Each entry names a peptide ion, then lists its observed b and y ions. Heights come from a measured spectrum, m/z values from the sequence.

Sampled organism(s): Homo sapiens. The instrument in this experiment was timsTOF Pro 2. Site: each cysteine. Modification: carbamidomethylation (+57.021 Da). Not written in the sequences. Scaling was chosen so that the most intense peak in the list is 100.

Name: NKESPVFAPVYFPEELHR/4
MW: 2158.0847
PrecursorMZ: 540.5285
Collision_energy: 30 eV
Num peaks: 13
372.188 63 b3
390.704 100 y6(2+)
459.220 30 b4
535.287 26 b10(2+)
556.273 27 b5
595.304 34 y9(2+)
655.341 24 b6
683.347 10 y5
780.400 58 y6
873.446 11 b8
927.468 20 y7
1090.532 9 y8
1189.600 9 y9

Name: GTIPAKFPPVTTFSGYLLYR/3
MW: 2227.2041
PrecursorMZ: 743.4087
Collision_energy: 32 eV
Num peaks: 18
338.182 100 y2
451.266 49 y3
455.263 55 b9(2+)
509.771 78 y8(2+)
555.321 54 b11(2+)
564.350 12 y4
715.414 52 b7
727.414 11 y5
784.435 30 y6
812.466 64 b8
832.938 33 b16(2+)
871.467 45 y7
979.033 60 y17(2+)
1008.588 25 b10
1018.536 11 y8
1109.635 11 b11
1119.583 13 y9
1220.631 47 y10

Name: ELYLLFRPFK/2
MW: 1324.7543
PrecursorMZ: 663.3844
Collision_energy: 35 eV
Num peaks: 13
243.134 16 b2
391.234 36 y3
406.197 88 b3
519.281 65 b4
547.335 29 y4
632.365 100 b5
694.404 100 y5
807.488 96 y6
920.572 97 y7
935.535 41 b7
1083.635 93 y8
1179.656 14 b9
1196.719 16 y9

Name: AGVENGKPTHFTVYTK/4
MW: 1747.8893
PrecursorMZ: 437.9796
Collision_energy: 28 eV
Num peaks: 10
248.160 86 y2
411.224 52 y3
510.292 68 y4
547.287 30 y9(2+)
611.335 51 y10(2+)
611.340 77 y5
696.867 100 y12(2+)
758.408 54 y6
996.515 22 y8
1093.568 30 y9

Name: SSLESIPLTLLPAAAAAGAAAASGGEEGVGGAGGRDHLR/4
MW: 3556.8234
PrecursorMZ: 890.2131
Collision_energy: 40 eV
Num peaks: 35
288.155 30 b3
417.198 59 b4
425.262 17 y3
504.230 23 b5
547.794 21 y11(2+)
576.305 13 y12(2+)
617.314 100 b6
705.348 25 y14(2+)
714.367 16 b7
733.858 14 y15(2+)
762.369 16 y16(2+)
805.885 12 y17(2+)
810.433 31 y7
827.451 20 b8
841.404 28 y18(2+)
876.922 26 y19(2+)
912.441 33 y20(2+)
928.499 6 b9
938.492 53 y9
947.959 22 y21(2+)
976.470 27 y22(2+)
995.513 29 y10
1011.989 56 y23(2+)
1041.583 27 b10
1047.507 15 y24(2+)
1083.026 23 y25(2+)
1118.544 26 y26(2+)
1151.603 15 y12
1154.063 7 y27(2+)
1154.667 31 b11
1202.589 40 y28(2+)
1259.131 15 y29(2+)
1280.645 19 y13
1315.673 13 y30(2+)
1535.868 7 b16

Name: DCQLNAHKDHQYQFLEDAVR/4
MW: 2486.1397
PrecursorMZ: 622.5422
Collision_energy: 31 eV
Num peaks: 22
274.187 29 y2
276.065 46 b2
345.224 11 y3
404.123 12 b3
460.251 51 y4
517.208 6 b4
589.294 100 y5
610.267 6 b10(2+)
631.250 11 b5
674.297 14 b11(2+)
702.378 26 y6
755.828 14 b12(2+)
819.858 25 b13(2+)
824.908 5 y13(2+)
839.346 10 b7
849.446 33 y7
893.392 23 b14(2+)
949.934 21 b15(2+)
977.505 31 y8
985.977 31 y16(2+)
1071.969 13 b17(2+)
1520.713 21 y12

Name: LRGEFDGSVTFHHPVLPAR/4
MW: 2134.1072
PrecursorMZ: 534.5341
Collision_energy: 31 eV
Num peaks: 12
343.209 40 y3
395.240 72 y7(2+)
456.257 73 b4
456.293 32 y4
555.361 100 y5
603.325 12 b5
652.414 95 y6
718.352 14 b6
775.373 39 b7
789.473 61 y7
862.405 13 b8
961.474 42 b9

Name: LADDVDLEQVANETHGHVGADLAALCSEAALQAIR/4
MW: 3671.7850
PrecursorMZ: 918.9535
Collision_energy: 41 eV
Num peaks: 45
288.203 20 y2
300.155 29 b3
300.695 35 y5(2+)
359.240 32 y3
371.732 11 y7(2+)
415.182 37 b4
479.769 8 y9(2+)
487.299 67 y4
514.251 31 b5
559.785 41 y10(2+)
600.383 78 y5
616.327 17 y11(2+)
629.278 4 b6
671.420 71 y6
742.362 3 b7
742.457 100 y7
871.404 15 b8
871.500 30 y8
958.532 66 y9
972.458 9 b18(2+)
999.463 8 b9
1036.488 25 b20(2+)
1094.001 27 b21(2+)
1098.531 16 b10
1118.562 23 y10
1150.543 17 b22(2+)
1169.568 9 b11
1186.062 14 b23(2+)
1221.580 29 b24(2+)
1231.646 14 y11
1252.619 22 y24(2+)
1278.122 22 b25(2+)
1288.138 10 y25(2+)
1302.683 12 y12
1337.672 3 y26(2+)
1358.138 3 b26(2+)
1373.721 3 y13
1401.654 7 b27(2+)
1401.701 6 y27(2+)
1412.654 17 b13
1466.175 11 b28(2+)
1486.805 7 y14
1501.693 15 b29(2+)
1537.212 7 b30(2+)
1593.754 6 b31(2+)

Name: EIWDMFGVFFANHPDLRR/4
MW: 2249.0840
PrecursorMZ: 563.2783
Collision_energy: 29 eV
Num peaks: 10
243.134 33 b2
328.696 35 y5(2+)
397.225 66 y6(2+)
444.304 53 y3
454.246 17 y7(2+)
489.765 29 y8(2+)
544.240 12 b4
563.299 100 y9(2+)
636.833 66 y10(2+)
656.384 29 y5

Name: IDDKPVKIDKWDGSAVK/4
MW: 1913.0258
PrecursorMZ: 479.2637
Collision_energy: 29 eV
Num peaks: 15
404.250 24 y4
445.740 67 y8(2+)
461.272 100 y5
503.254 26 y9(2+)
559.796 37 y10(2+)
576.299 97 y6
623.843 38 y11(2+)
673.377 35 y12(2+)
721.904 40 y13(2+)
727.388 40 b12(2+)
762.378 64 y7
890.473 11 y8
1005.500 52 y9
1118.584 28 y10
1345.747 41 y12

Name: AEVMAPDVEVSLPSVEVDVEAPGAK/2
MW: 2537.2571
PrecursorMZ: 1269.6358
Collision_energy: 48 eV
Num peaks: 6
431.196 100 b4
502.233 75 b5
813.381 34 b8
1041.492 34 b10
1241.608 38 b12
1297.663 34 y13

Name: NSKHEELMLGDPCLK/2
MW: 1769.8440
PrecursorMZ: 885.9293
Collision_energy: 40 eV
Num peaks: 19
260.197 18 y2
330.177 16 b3
420.228 39 y3
467.236 19 b4
517.280 100 y4
596.279 8 b5
632.307 19 y5
689.329 49 y6
725.321 19 b6
802.413 7 y7
838.405 28 b7
933.453 31 y8
969.446 34 b8
1046.537 10 y9
1082.530 7 b9
1175.580 19 y10
1254.578 30 b11
1304.622 19 y11
1441.681 16 y12

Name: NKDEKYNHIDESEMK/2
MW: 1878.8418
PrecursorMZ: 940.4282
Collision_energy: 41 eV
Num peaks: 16
278.153 49 y2
487.215 15 b4
494.228 22 y4
615.310 72 b5
623.271 34 y5
738.297 16 y6
778.373 84 b6
851.382 57 y7
892.416 59 b7
988.440 63 y8
1029.475 34 b8
1142.559 100 b9
1257.586 54 b10
1265.547 34 y10
1386.628 59 b11
1522.684 37 y12

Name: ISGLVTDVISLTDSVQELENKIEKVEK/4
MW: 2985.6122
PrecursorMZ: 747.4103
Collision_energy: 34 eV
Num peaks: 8
679.880 15 y11(2+)
686.372 51 b7
745.445 49 y6
836.959 75 y14(2+)
894.473 69 y15(2+)
1001.539 28 y17(2+)
1101.597 55 y19(2+)
1208.645 100 y21(2+)